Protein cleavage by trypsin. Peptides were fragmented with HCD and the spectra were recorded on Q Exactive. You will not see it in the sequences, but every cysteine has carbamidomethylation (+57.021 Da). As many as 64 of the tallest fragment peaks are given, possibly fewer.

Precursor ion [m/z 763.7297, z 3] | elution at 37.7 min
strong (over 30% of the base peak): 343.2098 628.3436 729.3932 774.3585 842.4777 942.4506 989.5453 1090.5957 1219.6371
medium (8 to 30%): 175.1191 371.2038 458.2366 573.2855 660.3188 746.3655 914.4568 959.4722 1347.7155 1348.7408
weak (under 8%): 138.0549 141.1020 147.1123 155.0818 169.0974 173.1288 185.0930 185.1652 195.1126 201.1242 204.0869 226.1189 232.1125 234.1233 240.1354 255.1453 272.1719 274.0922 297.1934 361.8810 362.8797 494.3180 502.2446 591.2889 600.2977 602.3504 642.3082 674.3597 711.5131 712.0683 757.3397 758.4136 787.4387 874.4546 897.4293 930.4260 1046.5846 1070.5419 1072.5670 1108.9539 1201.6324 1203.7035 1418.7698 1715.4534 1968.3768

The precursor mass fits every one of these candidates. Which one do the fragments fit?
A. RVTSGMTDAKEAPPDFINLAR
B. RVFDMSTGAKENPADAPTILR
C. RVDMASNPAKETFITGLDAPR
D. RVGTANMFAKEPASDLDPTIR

RVDMASNPAKETFITGLDAPR, option C. Counting the matched b and y ions gives 1 for A, 1 for B, 22 for C and 1 for D.

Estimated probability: 0.99
What each peak is: int(PA-CO) (141.1020), int(PA) (169.0974), y1 (175.1191), y2-NH3 (255.1453), y2 (272.1719), int(PAK) (297.1934), y3 (343.2098), b3 (371.2038), y4 (458.2366), b4 (502.2446), b5 (573.2855), b11-H2O++ (591.2889), b11++ (600.2977), y6 (628.3436), b6-H2O (642.3082), b6 (660.3188), y12++ (674.3597), y7 (729.3932), a7 (746.3655), b7-NH3 (757.3397), y14++ (758.4136), b7 (774.3585), y8 (842.4777), a9 (914.4568), b9 (942.4506), y9 (989.5453), b10 (1070.5419), y10-H2O (1072.5670), y10 (1090.5957), y11-H2O (1201.6324), y11 (1219.6371), y12 (1347.7155), y13 (1418.7698)